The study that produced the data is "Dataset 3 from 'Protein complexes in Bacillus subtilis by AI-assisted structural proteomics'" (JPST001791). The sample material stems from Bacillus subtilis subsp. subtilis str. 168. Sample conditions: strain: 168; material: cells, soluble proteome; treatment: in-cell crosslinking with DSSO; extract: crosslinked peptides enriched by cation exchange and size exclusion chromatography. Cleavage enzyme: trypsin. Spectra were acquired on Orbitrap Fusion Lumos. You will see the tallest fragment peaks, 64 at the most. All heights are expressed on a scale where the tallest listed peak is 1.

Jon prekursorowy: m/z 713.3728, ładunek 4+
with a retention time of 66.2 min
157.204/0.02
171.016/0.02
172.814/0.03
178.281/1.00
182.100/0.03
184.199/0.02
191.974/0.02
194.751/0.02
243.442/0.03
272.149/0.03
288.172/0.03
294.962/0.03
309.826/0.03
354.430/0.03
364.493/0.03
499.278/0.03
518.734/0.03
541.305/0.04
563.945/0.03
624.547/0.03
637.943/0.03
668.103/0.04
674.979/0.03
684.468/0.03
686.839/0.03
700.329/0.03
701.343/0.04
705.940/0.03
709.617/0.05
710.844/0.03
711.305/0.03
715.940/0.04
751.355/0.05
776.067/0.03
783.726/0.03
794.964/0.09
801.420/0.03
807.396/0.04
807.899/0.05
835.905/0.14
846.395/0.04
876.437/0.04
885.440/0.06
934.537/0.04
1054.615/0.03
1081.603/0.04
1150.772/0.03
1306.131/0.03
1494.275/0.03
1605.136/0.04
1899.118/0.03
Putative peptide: ILTEHLNIFVGLTDEAQHAEIMVEK
Estimated confidence: 60%
Other candidates: something unlisted (40%)
Observed mass: 2849.462 Da
Marked peaks: 541.31 is b9^2; 700.33 is y12^2; 801.42 is y7-18; 807.40 is y14^2; 807.90 is y14^2 iso1; 835.91 is y15^2; 876.44 is y16-18^2; 885.44 is y16^2; 934.54 is b8; 1081.60 is b9